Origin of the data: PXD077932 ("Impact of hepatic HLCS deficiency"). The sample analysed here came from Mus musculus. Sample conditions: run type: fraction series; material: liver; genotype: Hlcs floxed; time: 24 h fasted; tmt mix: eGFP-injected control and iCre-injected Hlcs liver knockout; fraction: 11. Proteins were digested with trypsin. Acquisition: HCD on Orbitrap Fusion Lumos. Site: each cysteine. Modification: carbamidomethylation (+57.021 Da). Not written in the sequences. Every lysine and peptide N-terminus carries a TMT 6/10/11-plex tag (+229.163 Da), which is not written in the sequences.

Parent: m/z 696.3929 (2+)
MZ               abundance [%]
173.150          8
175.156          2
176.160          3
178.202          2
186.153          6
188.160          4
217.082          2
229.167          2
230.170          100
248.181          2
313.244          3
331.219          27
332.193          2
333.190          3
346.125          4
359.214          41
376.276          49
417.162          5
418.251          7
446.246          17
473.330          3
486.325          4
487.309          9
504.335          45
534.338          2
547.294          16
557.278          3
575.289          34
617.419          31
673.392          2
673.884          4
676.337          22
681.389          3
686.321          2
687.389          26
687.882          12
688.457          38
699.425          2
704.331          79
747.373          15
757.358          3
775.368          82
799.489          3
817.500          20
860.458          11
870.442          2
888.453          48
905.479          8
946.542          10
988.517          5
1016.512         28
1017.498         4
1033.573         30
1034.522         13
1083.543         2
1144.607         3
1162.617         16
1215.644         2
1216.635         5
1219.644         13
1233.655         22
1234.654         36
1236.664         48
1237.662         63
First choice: ESEEALQK, probability 99%
Modifications: only the fixed ones
Precursor mass error: +0.2 ppm
Matched intensity: 74%
Cleavages seen: 7 of 7
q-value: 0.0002
Order not shown by the fragments: none
What each peak is: int(SE) at 217.082, tag ion at 230.170, a(1) at 331.219, int(SEE) at 346.125, b(1) at 359.214, y(1) at 376.276, int(SEEA) at 417.162, a(2) at 418.251, b(2) at 446.246, y(2)-H2O at 486.325, y(2)-NH3 at 487.309, y(2) at 504.335, a(3) at 547.294, b(3)-H2O at 557.278, b(3) at 575.289, y(3) at 617.419, a(4) at 676.337, b(4)-H2O at 686.321, parent-H2O^2+ at 687.389, parent-NH3^2+ at 687.882, y(4) at 688.457, b(4) at 704.331, a(5) at 747.373, b(5)-H2O at 757.358, b(5) at 775.368, y(5)-H2O at 799.489, y(5) at 817.500, a(6) at 860.458, b(6)-H2O at 870.442, b(6) at 888.453, y(6) at 946.542, a(7) at 988.517, b(7) at 1016.512, y(7) at 1033.573